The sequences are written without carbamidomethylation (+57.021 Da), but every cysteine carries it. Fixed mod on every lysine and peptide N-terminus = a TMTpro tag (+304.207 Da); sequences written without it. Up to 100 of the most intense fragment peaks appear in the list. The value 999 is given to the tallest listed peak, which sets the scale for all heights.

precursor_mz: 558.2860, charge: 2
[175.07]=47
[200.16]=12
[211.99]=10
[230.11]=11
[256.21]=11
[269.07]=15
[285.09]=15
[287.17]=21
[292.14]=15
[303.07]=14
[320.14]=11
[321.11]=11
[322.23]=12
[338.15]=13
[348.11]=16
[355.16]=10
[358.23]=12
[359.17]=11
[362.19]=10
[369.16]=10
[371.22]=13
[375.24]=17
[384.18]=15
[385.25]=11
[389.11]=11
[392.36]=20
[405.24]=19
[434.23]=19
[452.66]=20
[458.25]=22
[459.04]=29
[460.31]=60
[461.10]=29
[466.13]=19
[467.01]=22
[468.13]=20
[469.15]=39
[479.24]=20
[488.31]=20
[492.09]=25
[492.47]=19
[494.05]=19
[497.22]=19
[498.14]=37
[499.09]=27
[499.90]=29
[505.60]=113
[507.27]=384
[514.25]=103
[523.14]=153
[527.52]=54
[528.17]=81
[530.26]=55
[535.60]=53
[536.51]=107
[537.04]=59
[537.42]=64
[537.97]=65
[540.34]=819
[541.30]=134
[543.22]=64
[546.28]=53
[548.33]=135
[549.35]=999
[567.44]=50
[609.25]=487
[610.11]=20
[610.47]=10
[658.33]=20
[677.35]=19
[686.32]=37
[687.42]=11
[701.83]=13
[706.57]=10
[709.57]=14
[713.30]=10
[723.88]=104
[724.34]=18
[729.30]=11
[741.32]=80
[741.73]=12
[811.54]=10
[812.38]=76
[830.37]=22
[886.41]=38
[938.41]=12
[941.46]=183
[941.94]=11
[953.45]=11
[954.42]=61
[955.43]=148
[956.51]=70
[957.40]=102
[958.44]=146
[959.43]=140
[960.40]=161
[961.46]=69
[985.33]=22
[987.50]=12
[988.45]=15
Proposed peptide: SDAYAER, probability 0.98
Modifications: only the fixed ones | Calculated mass: 1114.5579 Da | Precursor mass error: -0.4 ppm | Matched intensity: 35% | Backbone bonds with an ion: 4 of 6 | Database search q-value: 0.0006 | Species: Streptomyces formicae | Observed mass: 1114.557 Da
Labelled peaks: 175.07 y1, 287.17 y2-17, 479.24 a2, 507.27 b2, 549.35 p-18(2+), 609.25 y5, 610.11 y5+i, 741.32 b4, 812.38 b5, 941.46 b6

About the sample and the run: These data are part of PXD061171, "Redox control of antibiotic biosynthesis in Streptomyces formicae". Material from Streptomyces formicae was analysed. Proteolysis was carried out with trypsin. Fragmentation: CID; instrument: Orbitrap Eclipse. Fragment masses are of low resolution, good to about 0.5 m/z.